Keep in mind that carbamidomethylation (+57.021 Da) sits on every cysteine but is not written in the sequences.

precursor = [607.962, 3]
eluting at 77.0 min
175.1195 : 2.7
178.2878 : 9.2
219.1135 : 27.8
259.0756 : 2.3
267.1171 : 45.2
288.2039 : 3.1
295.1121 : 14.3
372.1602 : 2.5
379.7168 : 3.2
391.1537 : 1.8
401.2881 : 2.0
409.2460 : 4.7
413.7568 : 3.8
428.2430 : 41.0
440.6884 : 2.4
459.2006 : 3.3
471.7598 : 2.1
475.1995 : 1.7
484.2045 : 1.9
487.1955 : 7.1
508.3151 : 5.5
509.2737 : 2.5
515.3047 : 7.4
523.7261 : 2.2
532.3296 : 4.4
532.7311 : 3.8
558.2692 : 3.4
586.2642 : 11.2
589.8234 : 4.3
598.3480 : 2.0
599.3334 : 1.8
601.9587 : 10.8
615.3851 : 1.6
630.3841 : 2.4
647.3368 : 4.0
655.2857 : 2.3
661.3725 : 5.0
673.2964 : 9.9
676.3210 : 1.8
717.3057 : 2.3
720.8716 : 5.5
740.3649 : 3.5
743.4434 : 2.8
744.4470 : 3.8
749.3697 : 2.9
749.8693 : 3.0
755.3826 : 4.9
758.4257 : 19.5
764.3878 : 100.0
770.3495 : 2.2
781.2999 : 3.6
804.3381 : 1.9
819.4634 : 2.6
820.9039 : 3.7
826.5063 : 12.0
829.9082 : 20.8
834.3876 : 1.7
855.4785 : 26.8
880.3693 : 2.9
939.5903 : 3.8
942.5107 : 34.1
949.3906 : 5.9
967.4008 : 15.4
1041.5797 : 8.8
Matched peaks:
764.3878 → y13^2+
267.1171 → a2
428.2430 → y7^2+
942.5107 → y8
855.4785 → y7
829.9082 → y14^2+
758.4257 → y6
967.4008 → b8
295.1121 → b2
601.9587 → parent-H2O^3+
1041.5797 → y9
515.3047 → y4-NH3
487.1955 → int. SFDH
949.3906 → b8-H2O
720.8716 → y12^2+
661.3725 → y5
755.3826 → y13-H2O^2+
532.3296 → y4
589.8234 → y10^2+
647.3368 → y11^2+
532.7311 → b9^2+
820.9039 → y14-H2O^2+
781.2999 → b6
379.7168 → y6^2+
288.2039 → y2
880.3693 → b7
175.1195 → y1
440.6884 → b7^2+
523.7261 → b9-H2O^2+
471.7598 → y8^2+
401.2881 → y3
484.2045 → b8^2+
391.1537 → b6^2+
475.1995 → b8-H2O^2+
Proposed peptides:
1. YMSFDHVSPPEMLLR	secure, 99%
Modifications: none
Elemental formula: C82H124N20O23S2
Matched intensity: 75%
Bond coverage: 14 of 14
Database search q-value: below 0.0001
Precursor neutral mass: 1820.864 Da
Residues whose order the peaks leave open: none

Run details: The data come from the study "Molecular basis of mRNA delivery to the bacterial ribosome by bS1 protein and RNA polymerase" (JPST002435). The biological material was derived from Escherichia coli. Whole-cell cross-linking of E. coli, RpoB pull-down, digestion, peptide size-exclusion chromatography fractionation; LC-MS/MS on Orbitrap Fusion Lumos. Cleavage enzyme: trypsin. Instrument used: Orbitrap Fusion Lumos. Fragmentation used: HCD.